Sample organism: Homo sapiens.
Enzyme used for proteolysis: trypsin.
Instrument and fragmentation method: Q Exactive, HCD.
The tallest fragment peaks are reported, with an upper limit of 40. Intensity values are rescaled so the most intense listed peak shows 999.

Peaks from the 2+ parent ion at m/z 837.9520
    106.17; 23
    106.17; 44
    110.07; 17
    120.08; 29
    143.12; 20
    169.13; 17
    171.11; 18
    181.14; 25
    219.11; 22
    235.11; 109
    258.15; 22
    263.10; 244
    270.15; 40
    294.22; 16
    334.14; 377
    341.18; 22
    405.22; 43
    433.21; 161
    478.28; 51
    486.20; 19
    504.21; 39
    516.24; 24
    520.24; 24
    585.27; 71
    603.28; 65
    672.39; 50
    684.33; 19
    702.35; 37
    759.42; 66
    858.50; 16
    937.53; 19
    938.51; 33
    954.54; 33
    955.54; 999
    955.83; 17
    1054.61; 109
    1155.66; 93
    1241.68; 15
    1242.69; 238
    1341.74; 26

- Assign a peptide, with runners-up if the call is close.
  DFAVSTVPVSGPSHLR[Label:13C(6)]
Confidence in the match: 99%
Other possibilities: nothing close

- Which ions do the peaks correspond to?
  y1 at 181.14, y2 at 294.22, y6 at 672.39, y7 at 759.42, y8 at 858.50, y9 at 955.54, y9 2+ at 478.28, y10 at 1054.61, y11 at 1155.66, y12 at 1242.69, b2 at 263.10, b3 at 334.14, b4 at 433.21, b5 at 520.24, y9-H2O at 937.53, y9-NH3 at 938.51, b6-H2O at 603.28, b7-H2O at 702.35, a2 at 235.11, a4 at 405.22, int. AV-CO at 143.12, int. AV at 171.11, int. FA at 219.11, int. AVS at 258.15, int. PVSG at 341.18, immonium H at 110.07, immonium F at 120.08

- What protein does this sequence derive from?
  Putative hydrolase DDAH2 (DDAH2, O95865), residues 158 to 173.

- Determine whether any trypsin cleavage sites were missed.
  No missed sites.

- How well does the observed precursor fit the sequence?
  Using the theoretical m/z of 837.9489, one obtains an error of +3.7 ppm.